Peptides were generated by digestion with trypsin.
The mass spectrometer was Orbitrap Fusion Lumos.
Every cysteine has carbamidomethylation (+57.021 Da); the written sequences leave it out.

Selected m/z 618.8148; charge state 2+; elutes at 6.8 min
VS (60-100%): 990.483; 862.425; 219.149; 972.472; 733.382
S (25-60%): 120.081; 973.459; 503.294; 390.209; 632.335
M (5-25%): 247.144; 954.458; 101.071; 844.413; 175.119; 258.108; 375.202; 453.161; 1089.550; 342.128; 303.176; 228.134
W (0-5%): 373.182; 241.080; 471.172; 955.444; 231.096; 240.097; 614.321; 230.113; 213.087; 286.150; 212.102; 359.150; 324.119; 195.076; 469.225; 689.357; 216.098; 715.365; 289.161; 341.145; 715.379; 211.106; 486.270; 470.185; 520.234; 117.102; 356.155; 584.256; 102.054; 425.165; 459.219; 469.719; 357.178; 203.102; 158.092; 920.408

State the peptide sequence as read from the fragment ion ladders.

Given a precursor m/z of 618.8148 and a charge of 2+, the neutral mass equals 1235.615 Da.

y ions: C-terminus first, starting mass water plus a proton (19.018):
y1 175.119: +156.101 = R
y2 303.176: +128.057 = Q
y3 390.209: +87.033 = S
y4 503.294: +113.085 = L/I
y5 632.335: +129.041 = E
y6 733.382: +101.047 = T
y7 862.425: +129.043 = E
y8 990.483: +128.058 = Q
y9 1089.550: +99.067 = V
Interval from the last y ion to the full peptide (MH+): 147.07 = F

Starting from a proton (1.007), the b series reads from the N-terminus:
b2 247.144: +246.137 = a gap that could be F + V
b3 375.202: +128.058 = Q

The match is the peptide FVQETELSQR. Its calculated mass is 1235.615 Da. Telling L from I takes more than these masses.

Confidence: 99%
Annotated peaks: y1 (175.119), y2 (303.176), y3 (390.209), y4 (503.294), y5 (632.335), y6 (733.382), y7 (862.425), y8 (990.483), y9 (1089.550), b2 (247.144), b3 (375.202), y1-NH3 (158.092), y2-NH3 (286.150), y3-NH3 (373.182), y4-NH3 (486.270), y5-H2O (614.321), y6-H2O (715.379), y7-H2O (844.413), y8-H2O (972.472), y8-NH3 (973.459), a2 (219.149), int. ET-CO (203.102), int. ET-H2O (213.087), int. SQ (216.098), int. VQ (228.134), int. QE-CO (230.113), int. ET (231.096), int. QE-H2O (240.097), int. QE (258.108), int. VQE (357.178), immonium Q (101.071), immonium E (102.054), immonium F (120.081)